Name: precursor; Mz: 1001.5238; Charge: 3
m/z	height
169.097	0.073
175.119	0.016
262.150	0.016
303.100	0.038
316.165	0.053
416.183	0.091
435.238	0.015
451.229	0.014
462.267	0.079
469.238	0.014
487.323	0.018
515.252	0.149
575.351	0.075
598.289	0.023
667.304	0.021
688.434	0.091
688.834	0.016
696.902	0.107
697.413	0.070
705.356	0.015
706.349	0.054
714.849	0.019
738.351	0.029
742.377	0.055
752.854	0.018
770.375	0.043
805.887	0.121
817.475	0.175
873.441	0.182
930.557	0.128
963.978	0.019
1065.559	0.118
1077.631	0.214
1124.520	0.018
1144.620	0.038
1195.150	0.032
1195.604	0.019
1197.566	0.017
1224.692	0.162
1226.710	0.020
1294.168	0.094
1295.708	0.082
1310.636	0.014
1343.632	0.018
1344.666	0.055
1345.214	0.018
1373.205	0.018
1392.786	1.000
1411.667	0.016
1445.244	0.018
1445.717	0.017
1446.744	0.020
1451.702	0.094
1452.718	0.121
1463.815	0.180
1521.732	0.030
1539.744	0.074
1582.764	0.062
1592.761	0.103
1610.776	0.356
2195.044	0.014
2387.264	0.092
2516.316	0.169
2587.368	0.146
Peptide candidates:
- LGSGTAETRPPENTQAPAFFLELLSLSR [very high, 99%]
Mods: none; Formula: C133H212N36O43; Precursor mass error: -0.4 ppm; Share of listed intensity explained: 77%; Bond coverage: 19 of 27; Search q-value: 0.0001; Protein: Serine/threonine-protein kinase/endoribonuclease IRE2 (ERN2, Q76MJ5); Precursor neutral mass: 3001.550 Da
Peak assignments: {"AP internal": 169.097, "y1": 175.119, "y2": 262.150, "PAF internal": 316.165, "y4": 462.267, "b6-18": 469.238, "y5": 575.351, "b7-18": 598.289, "PPENTQ internal": 667.304, "y6": 688.434, "y12(2+)": 696.902, "PAFFLE internal": 705.356, "b14(2+)": 706.349, "b15(2+)": 770.375, "b16(2+)": 805.887, "y7": 817.475, "b9": 873.441, "y8": 930.557, "y19(2+)": 1065.559, "y9": 1077.631, "y10": 1224.692, "y23(2+)": 1294.168, "b13": 1310.636, "y25(2+)": 1373.205, "y12": 1392.786, "b14": 1411.667, "y27(2+)": 1445.244, "y13": 1463.815, "b15-18": 1521.732, "b15": 1539.744, "b16-18": 1592.761, "b16": 1610.776, "y21": 2387.264, "y22": 2516.316, "y23": 2587.368}

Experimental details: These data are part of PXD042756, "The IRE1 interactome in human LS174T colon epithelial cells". Material from Homo sapiens was analysed. The sample: strain: LS174T; material: colon epithelial cell line. Proteolysis was carried out with trypsin. For these measurements the instrument was Q Exactive. Note that fragments of known charge are reported as if singly charged.